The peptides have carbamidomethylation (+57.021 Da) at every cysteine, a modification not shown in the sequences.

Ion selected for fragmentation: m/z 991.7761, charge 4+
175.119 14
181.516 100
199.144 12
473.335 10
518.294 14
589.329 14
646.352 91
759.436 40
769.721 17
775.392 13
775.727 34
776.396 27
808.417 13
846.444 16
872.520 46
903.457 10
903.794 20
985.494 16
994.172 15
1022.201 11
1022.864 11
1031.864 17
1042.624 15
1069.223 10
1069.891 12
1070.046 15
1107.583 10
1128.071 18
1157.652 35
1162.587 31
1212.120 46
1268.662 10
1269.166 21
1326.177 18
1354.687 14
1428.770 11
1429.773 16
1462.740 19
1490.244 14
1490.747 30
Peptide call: VVDTMINTPRPTRAEATDVANAVLDGVDGILLGAETLR
Match confidence: 90%
Calculated mass: 3963.0735 Da
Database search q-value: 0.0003
Taxon: Chlamydomonas reinhardtii
Precursor neutral mass: 3963.075 Da
Order not fixed by the main ion series: D3-A20, N21-A22, E35-L37
Peak assignments:
175.119  y1+
199.144  b2+
518.294  y4+
589.329  y5+
646.352  y6+
759.436  y7+
775.392  b22+++
775.727  b22+++ isotope
808.417  b23+++
872.520  y8+
903.457  b26+++
903.794  b26+++ isotope
1042.624  y10+
1069.223  b31+++
1070.046  b20++
1157.652  y11+
1162.587  b22++
1212.120  b23++
1268.662  b24++
1269.166  b24++ isotope
1326.177  b25++
1354.687  b26++
1428.770  y14+
1429.773  y14+ isotope
1490.244  b29++
1490.747  b29++ isotope

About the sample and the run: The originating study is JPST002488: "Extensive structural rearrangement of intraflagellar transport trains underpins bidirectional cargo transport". The sample is from Chlamydomonas reinhardtii. Peptides were produced with trypsin as the protease. The spectra were recorded on Orbitrap Eclipse.